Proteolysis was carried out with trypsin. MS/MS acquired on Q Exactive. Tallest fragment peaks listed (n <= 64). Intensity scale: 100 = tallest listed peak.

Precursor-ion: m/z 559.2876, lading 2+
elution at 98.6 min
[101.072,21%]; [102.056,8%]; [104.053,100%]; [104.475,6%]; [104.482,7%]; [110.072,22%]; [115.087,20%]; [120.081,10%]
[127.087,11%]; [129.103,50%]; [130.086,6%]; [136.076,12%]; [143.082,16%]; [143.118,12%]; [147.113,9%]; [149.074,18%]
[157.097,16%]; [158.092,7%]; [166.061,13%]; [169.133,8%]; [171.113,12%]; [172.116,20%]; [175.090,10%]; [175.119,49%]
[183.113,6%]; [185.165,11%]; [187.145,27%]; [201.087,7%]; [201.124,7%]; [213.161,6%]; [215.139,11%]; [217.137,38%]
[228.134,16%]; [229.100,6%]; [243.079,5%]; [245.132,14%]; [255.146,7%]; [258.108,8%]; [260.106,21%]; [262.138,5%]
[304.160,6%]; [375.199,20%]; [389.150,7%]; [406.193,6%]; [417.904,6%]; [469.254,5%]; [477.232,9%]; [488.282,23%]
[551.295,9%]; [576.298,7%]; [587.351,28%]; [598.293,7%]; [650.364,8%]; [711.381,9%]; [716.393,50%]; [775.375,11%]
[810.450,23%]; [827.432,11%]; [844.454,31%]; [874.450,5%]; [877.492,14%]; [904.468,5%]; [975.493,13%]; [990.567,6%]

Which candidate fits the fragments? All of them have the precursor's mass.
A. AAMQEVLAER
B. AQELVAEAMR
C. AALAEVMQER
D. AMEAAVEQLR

AAMQEVLAER, candidate A.

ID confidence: 99%
Identified fragments: 175.119 y1, 304.160 y2, 375.199 y3, 488.282 y4, 587.351 y5, 716.393 y6, 844.454 y7, 975.493 y8, 143.082 b2, 158.092 y1-NH3, 827.432 y7-NH3, 115.087 a2, 389.150 int. MQE, 101.072 Imm-Q, 102.056 Imm-E, 104.053 Imm-M
Probably co-isolated: KLNLVGVGYR/2 at m/z 559.84, with 551.295 y5, 650.364 y6, 877.492 y8, 990.567 y9